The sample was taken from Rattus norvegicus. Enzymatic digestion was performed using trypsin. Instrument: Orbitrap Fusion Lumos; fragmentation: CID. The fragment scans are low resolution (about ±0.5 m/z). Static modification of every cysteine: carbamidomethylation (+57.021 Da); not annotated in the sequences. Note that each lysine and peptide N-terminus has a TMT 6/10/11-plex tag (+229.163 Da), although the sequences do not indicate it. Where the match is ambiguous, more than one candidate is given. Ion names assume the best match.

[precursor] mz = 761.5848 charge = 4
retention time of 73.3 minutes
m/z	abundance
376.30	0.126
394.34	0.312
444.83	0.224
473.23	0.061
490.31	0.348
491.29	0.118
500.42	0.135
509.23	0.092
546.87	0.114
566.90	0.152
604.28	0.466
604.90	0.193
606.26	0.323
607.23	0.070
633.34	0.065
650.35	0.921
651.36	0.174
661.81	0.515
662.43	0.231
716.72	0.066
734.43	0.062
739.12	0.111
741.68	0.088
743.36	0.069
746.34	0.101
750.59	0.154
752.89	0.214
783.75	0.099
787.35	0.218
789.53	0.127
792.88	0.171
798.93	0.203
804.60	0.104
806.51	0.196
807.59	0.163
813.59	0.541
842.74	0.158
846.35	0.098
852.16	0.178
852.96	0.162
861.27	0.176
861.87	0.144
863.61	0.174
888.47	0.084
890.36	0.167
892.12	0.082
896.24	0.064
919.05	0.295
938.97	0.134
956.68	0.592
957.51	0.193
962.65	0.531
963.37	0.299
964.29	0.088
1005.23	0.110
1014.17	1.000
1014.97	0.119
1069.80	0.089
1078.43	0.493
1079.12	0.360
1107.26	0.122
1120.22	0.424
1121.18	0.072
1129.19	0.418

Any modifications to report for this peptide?
No, none.

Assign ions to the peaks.
| m/z | ion |
|---|---|
| 376.30 | y1 +K |
| 490.31 | y2 +N |
| 650.35 | y3 +C |
| 787.35 | y4 +H |
| 394.34 | y4++ |
| 888.47 | y5 +T |
| 444.83 | y5++ |
| 509.23 | y6++ +E |
| 566.90 | y7++ +D |
| 716.72 | y10++ +NGE |
| 861.27 | y12++ +CE |
| 919.05 | y13++ +D |
| 813.59 | y16+++ +KED |
| 606.26 | b3 +TCD |
| 546.87 | b5++ +KE |
| 604.28 | b6++ +D |
| 661.81 | b7++ +D |
| 806.51 | b9++ +CE |
| 863.61 | b10++ +N |
| 892.12 | b11++ +G |
| 956.68 | b12++ +E |
| 1014.17 | b13++ +D |
| 1078.43 | b14++ +E |
| 1129.19 | b15++ +T |
| 633.34 | y3-NH3 |
| 607.23 | b3 M+1 |
| 651.36 | y3 M+1 |

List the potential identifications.
TCDKEDDCENGEDETHCNK
Confidence: 99%

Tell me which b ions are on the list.
b3, b5, b6, b7, b9, b10, b11, b12, b13, b14 and b15.

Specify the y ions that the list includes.
y1, y2, y3, y4, y5, y6, y7, y10, y12, y13 and y16.

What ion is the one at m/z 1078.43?
m/z 1078.43 is identified as b14++, representing the first 14 residues (TCDKEDDCENGEDE), charge 2+.